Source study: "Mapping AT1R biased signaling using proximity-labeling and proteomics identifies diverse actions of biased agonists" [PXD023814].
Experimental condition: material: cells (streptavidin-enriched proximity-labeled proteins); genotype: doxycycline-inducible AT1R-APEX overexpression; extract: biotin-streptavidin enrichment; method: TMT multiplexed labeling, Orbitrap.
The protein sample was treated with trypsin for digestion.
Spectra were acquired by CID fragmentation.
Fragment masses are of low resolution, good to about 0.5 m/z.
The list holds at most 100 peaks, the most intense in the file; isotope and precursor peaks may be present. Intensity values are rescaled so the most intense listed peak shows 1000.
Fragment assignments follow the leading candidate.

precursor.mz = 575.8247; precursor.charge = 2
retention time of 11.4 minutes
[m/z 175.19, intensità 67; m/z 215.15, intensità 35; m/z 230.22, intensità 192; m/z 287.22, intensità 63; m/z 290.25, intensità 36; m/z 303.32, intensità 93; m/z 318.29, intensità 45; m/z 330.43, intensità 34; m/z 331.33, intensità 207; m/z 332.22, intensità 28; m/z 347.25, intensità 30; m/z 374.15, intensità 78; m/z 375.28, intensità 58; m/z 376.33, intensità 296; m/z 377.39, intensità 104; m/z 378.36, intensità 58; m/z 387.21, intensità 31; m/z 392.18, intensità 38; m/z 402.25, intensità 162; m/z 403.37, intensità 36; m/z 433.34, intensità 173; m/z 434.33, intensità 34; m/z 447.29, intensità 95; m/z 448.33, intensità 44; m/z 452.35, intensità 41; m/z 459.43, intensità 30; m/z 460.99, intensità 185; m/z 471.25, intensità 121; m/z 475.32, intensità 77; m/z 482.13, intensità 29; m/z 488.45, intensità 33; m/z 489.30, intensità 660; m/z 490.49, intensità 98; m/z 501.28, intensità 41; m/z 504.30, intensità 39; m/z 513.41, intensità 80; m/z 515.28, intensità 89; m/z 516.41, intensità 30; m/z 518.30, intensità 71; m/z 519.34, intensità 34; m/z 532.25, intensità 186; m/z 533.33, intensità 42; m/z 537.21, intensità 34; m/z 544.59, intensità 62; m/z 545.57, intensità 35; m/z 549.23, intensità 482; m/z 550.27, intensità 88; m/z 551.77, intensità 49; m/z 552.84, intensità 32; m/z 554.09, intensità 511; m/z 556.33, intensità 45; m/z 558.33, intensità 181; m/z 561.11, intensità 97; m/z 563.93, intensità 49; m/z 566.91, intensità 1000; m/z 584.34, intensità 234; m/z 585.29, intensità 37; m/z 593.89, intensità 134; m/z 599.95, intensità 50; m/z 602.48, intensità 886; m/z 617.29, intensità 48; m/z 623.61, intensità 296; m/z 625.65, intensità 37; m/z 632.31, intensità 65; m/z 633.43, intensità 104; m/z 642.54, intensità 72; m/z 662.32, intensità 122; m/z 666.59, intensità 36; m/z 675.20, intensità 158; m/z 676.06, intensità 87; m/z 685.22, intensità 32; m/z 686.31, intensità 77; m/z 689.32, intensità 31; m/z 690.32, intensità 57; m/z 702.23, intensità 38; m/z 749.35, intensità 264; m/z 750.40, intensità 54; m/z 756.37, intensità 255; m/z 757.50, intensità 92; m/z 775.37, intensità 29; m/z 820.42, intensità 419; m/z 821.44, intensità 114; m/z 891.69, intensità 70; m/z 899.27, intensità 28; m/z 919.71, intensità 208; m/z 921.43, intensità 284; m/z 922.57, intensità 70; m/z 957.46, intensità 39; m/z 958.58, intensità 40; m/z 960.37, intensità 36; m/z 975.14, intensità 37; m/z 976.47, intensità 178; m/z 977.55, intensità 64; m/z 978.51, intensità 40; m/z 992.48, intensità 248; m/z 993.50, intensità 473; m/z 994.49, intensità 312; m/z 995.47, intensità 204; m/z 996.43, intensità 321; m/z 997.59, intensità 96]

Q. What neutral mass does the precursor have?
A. It is 1149.635 Da, since (m/z − 1.00728) × 2 gives that value.

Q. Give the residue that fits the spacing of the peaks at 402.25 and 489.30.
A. The observed gap, 87.05, agrees with the residue mass of serine (S), 87.03.

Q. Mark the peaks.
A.
175.19: y1+ +R
452.35: y4+ +GYG
549.23: y5+ +P
662.32: y6+ +L
749.35: y7+ +S
820.42: y8+ +A
331.33: b1+ +(tmt)-T
402.25: b2+ +A
489.30: b3+ +S
602.48: b4+ +L
756.37: b6+ +PG
976.47: b8+ +YG
215.15: y2-NH3+
532.25: y5-NH3+
471.25: b3-H2O+
584.34: b4-H2O+
958.58: b8-H2O+
303.32: a1+
374.15: a2+
566.91: parent-H2O++
403.37: b2+ iso1
490.49: b3+ iso1
533.33: y5-NH3+ iso1
550.27: y5+ iso1
585.29: b4-H2O+ iso1
750.40: y7+ iso1
757.50: b6+ iso1
821.44: y8+ iso1
977.55: b8+ iso1

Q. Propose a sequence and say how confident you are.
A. (tmt)-TASLPGYGR (confident)

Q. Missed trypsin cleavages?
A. There are none.